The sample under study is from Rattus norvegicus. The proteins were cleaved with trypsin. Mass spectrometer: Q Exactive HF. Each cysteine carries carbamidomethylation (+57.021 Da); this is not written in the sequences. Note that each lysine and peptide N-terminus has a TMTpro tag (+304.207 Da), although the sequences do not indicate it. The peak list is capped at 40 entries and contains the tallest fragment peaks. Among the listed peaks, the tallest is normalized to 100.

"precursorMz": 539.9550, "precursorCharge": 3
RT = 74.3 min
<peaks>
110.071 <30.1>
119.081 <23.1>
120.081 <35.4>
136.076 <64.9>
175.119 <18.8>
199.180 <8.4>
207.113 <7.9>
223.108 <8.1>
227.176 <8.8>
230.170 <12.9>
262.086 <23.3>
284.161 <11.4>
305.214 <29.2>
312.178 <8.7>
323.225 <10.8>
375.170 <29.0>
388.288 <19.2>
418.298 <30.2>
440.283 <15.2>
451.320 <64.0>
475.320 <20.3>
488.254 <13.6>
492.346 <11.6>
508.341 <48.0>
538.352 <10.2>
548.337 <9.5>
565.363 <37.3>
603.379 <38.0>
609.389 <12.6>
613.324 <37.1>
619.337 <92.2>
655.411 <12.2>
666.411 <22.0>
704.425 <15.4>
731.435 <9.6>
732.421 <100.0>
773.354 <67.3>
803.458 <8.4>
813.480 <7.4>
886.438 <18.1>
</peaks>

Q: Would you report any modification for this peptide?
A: Negative.

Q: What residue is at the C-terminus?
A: Arginine, written R.

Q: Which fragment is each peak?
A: immonium H (110.07); y1 (175.12); tag ion (305.21); y2 (312.18); b1 (418.30); b2 (475.32); b3 (603.38); y5 (613.32); a4 (704.43); b4 (732.42); y6 (773.35); y7 (886.44)

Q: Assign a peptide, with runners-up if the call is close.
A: LGQELCGMLHR (confidence 0.99)

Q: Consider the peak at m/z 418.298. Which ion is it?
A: That's b1 at m/z 418.298, in other words the first residue (L), charge 1+.

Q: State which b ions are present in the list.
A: b1, b2, b3 and b4.

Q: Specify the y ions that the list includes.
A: y1, y2, y5, y6 and y7.

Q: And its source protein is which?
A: Protein flightless-1 homolog (Flii, Q5RKI5), residues 803 to 813.